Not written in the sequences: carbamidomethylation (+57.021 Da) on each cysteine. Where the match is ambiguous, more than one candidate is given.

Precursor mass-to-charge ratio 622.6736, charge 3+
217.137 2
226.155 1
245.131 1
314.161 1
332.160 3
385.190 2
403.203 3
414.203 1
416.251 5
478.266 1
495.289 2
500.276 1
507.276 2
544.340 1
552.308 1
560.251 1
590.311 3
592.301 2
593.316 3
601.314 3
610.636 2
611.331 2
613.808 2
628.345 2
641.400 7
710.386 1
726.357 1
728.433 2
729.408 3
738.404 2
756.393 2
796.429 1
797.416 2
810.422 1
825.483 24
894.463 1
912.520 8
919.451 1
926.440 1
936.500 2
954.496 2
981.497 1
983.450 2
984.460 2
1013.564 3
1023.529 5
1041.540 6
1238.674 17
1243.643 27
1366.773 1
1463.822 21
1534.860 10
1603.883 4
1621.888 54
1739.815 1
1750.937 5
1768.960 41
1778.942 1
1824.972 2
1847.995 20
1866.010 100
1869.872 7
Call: PFSAPKPQTSPSPKPATK
Confidence in the match: 99%
Other contenders: none close
Mods: none | Chemical formula: C85H136N22O25 | Monoisotopic mass: 1865.0047 Da | Mass error: -3.1 ppm | Cleavages seen: 13 of 17 | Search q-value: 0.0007 | Protein match: Adenylyl cyclase-associated protein 1 (Cap1, P40124) | Location: 298-315 | Residues the ladder does not order: P7-Q8, P15-K18
Assigned peaks: 217.137 -> a2; 226.155 -> int(PK); 245.131 -> b2; 332.160 -> b3; 385.190 -> b4-H2O; 403.203 -> b4; 416.251 -> y4; 495.289 -> int(PKPAT); 544.340 -> y5; 628.345 -> b6; 641.400 -> y6; 728.433 -> y7; 825.483 -> y8; 912.520 -> y9; 936.500 -> b9-H2O; 954.496 -> b9; 1013.564 -> y10; 1023.529 -> b10-H2O; 1041.540 -> b10; 1238.674 -> y12; 1366.773 -> y13; 1463.822 -> y14; 1534.860 -> y15; 1603.883 -> y16-H2O; 1621.888 -> y16; 1750.937 -> y17-H2O; 1768.960 -> y17; 1866.010 -> parent

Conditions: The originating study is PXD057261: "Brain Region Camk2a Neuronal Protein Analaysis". The biological source of the sample is Mus musculus. Brain tissue sonicated in urea/SDS lysis buffer, lipid and nucleic acid removal, pre-clearing, enrichment of azide-labelled proteins on DBCO agarose beads, digestion, desalting; nanoElute C18 25 cm, 32 min gradient, timsTOF Pro DDA-PASEF. Experimental condition: extract: BONCAT-labelled protein enrichment (DBCO beads). Digestion was done with trypsin. Mass spectrometer used: timsTOF Pro.